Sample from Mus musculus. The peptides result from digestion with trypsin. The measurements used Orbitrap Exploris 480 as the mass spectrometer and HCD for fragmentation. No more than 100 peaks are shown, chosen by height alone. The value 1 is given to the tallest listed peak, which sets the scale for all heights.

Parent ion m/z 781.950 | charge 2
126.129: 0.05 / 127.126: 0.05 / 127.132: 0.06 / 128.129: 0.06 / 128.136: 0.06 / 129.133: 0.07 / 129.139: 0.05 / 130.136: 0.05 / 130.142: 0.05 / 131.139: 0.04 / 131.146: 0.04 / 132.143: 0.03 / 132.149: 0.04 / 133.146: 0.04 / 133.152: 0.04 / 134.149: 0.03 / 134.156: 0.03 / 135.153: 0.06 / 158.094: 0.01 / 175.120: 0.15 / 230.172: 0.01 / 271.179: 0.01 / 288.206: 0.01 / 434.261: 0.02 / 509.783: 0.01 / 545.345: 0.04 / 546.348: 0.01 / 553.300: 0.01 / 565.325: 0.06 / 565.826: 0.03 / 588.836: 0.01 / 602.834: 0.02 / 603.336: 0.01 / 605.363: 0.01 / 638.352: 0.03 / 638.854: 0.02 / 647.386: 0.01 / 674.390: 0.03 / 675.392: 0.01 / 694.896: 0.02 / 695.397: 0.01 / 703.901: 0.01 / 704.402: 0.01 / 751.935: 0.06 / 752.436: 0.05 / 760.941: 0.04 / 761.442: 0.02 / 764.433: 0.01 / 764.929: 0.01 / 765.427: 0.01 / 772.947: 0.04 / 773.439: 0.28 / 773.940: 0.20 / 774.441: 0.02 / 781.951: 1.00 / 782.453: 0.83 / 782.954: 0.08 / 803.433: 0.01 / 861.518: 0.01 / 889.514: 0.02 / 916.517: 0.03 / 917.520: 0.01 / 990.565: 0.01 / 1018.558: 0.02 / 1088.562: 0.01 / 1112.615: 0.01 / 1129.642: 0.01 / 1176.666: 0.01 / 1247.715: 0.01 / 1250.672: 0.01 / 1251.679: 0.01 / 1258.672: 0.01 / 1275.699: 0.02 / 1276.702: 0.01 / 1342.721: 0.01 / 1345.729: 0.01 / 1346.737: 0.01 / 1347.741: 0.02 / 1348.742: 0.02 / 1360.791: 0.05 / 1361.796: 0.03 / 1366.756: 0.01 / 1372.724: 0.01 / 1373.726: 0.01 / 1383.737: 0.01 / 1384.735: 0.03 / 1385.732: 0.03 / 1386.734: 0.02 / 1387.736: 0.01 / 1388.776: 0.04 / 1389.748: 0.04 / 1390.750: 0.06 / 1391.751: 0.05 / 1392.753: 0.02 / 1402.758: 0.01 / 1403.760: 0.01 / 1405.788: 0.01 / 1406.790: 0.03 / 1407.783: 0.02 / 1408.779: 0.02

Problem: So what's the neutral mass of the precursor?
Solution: Computed: 1561.885 Da. Method: (m/z − 1.00728) × 2.

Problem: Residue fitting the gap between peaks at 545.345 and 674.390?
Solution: The separation is 129.045, consistent with glutamate (E) at residue mass 129.043.

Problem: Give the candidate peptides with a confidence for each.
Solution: [+304.2071]-EGRLEESVALR 99%

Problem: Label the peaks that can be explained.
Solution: 175.120 y1+, 288.206 y2+, 545.345 y5+, 674.390 y6+, 803.433 y7+, 916.517 y8+, 1129.642 y10+, 565.325 y10++, 434.261 b1+, 647.386 b3+, 889.514 b5+, 1018.558 b6+, 509.783 b6++, 553.300 b7++, 602.834 b8++, 1275.699 b9+, 638.352 b9++, 1388.776 b10+, 694.896 b10++, 158.094 y1-NH3+, 271.179 y2-NH3+, 1112.615 y10-NH3+, 1088.562 b7-NH3+, 1258.672 b9-NH3+, 861.518 a5+, 990.565 a6+, 1360.791 a10+, 772.947 precursor-H2O++, 773.439 precursor-NH3++, 781.951 precursor++, 126.129 reporter, 127.126 reporter, 127.132 reporter, 128.129 reporter, 128.136 reporter, 129.133 reporter, 129.139 reporter, 130.136 reporter, 130.142 reporter, 131.139 reporter, 131.146 reporter, 132.143 reporter, 132.149 reporter, 133.146 reporter, 133.152 reporter, 134.149 reporter, 134.156 reporter, 135.153 reporter, 546.348 y5+ isotope, 565.826 y10++ isotope, 603.336 b8++ isotope, 638.854 b9++ isotope, 675.392 y6+ isotope, 695.397 b10++ isotope, 773.940 precursor-NH3++ isotope, 774.441 precursor-NH3++ 2nd isotope, 782.453 precursor++ isotope, 782.954 precursor++ 2nd isotope, 917.520 y8+ isotope, 1276.702 b9+ isotope, 1361.796 a10+ isotope

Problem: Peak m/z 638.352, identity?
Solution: Ion: b9++. m/z: 638.352. Corresponds to the first 9 residues (EGRLEESVA), charge 2+.

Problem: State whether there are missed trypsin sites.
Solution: 1 skipped, after R3.